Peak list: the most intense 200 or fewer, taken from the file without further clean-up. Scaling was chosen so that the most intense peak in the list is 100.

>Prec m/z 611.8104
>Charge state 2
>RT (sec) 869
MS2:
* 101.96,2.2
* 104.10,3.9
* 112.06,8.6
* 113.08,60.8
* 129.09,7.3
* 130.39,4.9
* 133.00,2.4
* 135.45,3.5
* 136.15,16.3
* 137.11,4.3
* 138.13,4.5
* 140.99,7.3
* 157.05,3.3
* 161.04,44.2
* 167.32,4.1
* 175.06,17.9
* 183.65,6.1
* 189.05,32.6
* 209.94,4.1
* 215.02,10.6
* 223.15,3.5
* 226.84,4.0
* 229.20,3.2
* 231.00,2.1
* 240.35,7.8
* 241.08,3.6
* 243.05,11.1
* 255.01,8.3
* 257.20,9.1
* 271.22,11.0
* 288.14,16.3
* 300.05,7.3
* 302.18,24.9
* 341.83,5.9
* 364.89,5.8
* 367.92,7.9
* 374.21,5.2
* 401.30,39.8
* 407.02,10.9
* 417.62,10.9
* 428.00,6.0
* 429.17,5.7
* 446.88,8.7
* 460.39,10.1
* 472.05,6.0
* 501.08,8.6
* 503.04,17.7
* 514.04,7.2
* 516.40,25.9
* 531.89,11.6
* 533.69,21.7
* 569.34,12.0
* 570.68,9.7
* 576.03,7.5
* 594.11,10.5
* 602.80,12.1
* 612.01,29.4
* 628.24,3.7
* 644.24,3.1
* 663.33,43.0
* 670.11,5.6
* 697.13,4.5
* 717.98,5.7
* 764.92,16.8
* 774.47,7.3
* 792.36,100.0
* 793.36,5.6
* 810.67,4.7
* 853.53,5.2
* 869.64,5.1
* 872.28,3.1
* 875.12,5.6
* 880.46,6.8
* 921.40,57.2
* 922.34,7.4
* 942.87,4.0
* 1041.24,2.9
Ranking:
  GMLEEFDLIR (confidence 99%)
Mods: none; Chemical formula: C54H87N13O17S; Bonds covered: 8 of 9; Observed mass: 1221.606 Da; Stretches of unproven order: G1-M2
Fragment matches: 175.06 is y1+ | 288.14 is y2+ | 401.30 is y3+ | 516.40 is y4+ | 663.33 is y5+ | 792.36 is y6+ | 921.40 is y7+ | 189.05 is b2+ | 302.18 is b3+ | 157.05 is y1-H2O+ | 271.22 is y2-NH3+ | 161.04 is a2+ | 602.80 is precursor-H2O++ | 104.10 is immonium M | 793.36 is y6+ isotope | 922.34 is y7+ isotope

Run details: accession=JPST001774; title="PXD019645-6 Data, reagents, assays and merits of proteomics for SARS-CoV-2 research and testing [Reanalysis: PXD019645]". Enzyme used for proteolysis: trypsin. Spectrometer: Orbitrap Fusion Lumos. Fragments were measured at unit resolution, so match them within 0.5 m/z.